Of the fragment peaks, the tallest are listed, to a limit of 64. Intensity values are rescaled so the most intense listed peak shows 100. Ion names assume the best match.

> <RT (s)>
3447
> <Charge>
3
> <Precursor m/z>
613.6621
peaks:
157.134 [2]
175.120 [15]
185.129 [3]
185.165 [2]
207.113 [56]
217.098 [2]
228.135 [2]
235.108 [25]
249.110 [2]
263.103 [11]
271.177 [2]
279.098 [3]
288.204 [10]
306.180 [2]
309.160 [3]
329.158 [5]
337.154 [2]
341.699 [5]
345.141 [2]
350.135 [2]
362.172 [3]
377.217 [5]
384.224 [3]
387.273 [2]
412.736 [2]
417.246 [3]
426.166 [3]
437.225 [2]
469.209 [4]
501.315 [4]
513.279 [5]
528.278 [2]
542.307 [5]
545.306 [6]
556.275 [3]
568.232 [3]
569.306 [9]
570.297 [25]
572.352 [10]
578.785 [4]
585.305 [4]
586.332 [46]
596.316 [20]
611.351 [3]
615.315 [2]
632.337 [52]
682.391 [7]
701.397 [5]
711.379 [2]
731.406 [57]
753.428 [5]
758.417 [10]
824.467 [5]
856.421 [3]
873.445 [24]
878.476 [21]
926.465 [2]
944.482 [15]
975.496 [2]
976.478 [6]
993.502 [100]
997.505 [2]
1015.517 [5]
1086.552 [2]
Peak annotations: {"157.134": "a2", "175.120": "y1", "185.129": "b2", "271.177": "y2-NH3", "288.204": "y2", "384.224": "b4", "387.273": "y3", "437.225": "y8++", "501.315": "y4", "570.297": "y12-H2O++", "572.352": "y5", "611.351": "b6", "682.391": "b7", "701.397": "y6", "753.428": "b8", "758.417": "y7", "824.467": "b9", "856.421": "y8-NH3", "873.445": "y8", "878.476": "b10-NH3", "926.465": "y9-H2O", "944.482": "y9", "997.505": "y10-H2O", "1015.517": "y10", "1086.552": "y11"}
Proposed sequence: LAAQVQAAAAAN(+0.98)GEANVLR
Confidence in the match: almost certain
PTMs: deamidation on N12
Error: -0.1 ppm
Cleavages seen: 15 of 18
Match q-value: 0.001
Taxon: Chlamydomonas reinhardtii
Residues whose order the peaks leave open: L1-A2, A3-Q4, V5-Q6

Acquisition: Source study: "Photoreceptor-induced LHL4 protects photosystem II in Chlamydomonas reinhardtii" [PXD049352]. The biological material was derived from Chlamydomonas reinhardtii. Mildly lysed cells crosslinked with DMTMM, thylakoids purified and separated by BN-PAGE; LHL4 bands excised, re-crosslinked, in-gel digested; 180 min LC gradient, Orbitrap Exploris 480, stepped HCD, charge 3-8. Digest: trypsin. MS instrument: Orbitrap Exploris 480.